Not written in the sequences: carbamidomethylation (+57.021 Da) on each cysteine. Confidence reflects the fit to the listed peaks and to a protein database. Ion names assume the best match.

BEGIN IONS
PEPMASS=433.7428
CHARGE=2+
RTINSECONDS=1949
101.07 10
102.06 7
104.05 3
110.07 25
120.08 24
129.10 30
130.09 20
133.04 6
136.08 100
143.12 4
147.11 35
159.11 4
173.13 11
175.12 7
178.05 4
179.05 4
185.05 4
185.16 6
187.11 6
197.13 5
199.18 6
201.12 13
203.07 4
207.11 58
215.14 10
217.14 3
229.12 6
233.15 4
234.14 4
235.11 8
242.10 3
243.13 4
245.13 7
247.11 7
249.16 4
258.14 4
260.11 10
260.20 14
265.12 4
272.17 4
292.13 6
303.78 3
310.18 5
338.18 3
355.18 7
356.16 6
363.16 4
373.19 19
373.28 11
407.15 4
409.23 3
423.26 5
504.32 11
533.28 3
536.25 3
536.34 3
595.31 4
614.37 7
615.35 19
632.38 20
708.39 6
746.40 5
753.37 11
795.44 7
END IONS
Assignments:
147.11	y1 +K
260.20	y2 +I
373.28	y3 +L
504.32	y4 +M
632.38	y5 +Q
795.44	y6 +Y
235.11	b2 +AY
363.16	b3 +Q
129.10	y1-H2O
130.09	y1-NH3
615.35	y5-NH3
207.11	a2
217.14	int ML-CO
245.13	int ML
260.11	int QM
292.13	int YQ
373.19	int QML
536.25	int YQML
101.07	immonium Q
104.05	immonium M
136.08	immonium Y
Possible peptides:
1) AYQMLIK | firm, 99%
Formula: C40H67N9O10S
Calculated mass: 865.4732 Da
Precursor mass error: -2.4 ppm
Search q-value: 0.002
Measured neutral mass: 865.471 Da
Order not fixed by the main ion series: none

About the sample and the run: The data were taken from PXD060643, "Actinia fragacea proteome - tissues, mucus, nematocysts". The analysed material came from Actinia fragacea. Experimental condition: extract: SDT buffer protein extract, trypsin digest. Digestion was done with trypsin. The instrument in this experiment was Q Exactive HF; ions were fragmented by HCD.